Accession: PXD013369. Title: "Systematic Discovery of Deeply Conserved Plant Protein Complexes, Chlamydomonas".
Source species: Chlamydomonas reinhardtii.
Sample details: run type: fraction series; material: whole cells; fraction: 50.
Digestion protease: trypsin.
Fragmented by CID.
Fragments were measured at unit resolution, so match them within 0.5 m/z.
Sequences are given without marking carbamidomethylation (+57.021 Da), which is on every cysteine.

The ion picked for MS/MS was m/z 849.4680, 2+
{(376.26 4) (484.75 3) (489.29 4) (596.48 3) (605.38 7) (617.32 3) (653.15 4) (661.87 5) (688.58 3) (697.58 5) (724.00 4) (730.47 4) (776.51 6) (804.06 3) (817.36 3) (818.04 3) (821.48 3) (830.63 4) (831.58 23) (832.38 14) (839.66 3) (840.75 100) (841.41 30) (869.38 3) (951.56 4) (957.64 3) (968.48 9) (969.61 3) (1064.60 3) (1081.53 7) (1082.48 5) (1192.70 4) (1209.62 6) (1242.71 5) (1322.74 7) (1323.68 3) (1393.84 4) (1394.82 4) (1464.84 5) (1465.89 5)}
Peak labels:
m/z 376.26: y4
m/z 489.29: y5
m/z 617.32: y6
m/z 730.47: y7
m/z 957.64: y10
m/z 1242.71: y13
m/z 869.38: b9
m/z 968.48: b10
m/z 1081.53: b11
m/z 1209.62: b12
m/z 605.38: b12 2+
m/z 1322.74: b13
m/z 1393.84: b14
m/z 1464.84: b15
m/z 951.56: b10-NH3
m/z 1064.60: b11-NH3
m/z 1192.70: b12-NH3
m/z 840.75: parent-H2O 2+
m/z 969.61: b10 iso1
m/z 1082.48: b11 iso1
m/z 1323.68: b13 iso1
m/z 1394.82: b14 iso1
m/z 1465.89: b15 iso1
Peptide call: QGRNPSTGAVLQIAASK (99%)
Cleavages seen: 9 of 16
From protein: Uncharacterized protein (CHLRE_06g285401v5, A0A2K3DPX1)
Position in protein: 97-113
Species: Chlamydomonas reinhardtii
Observed mass: 1696.921 Da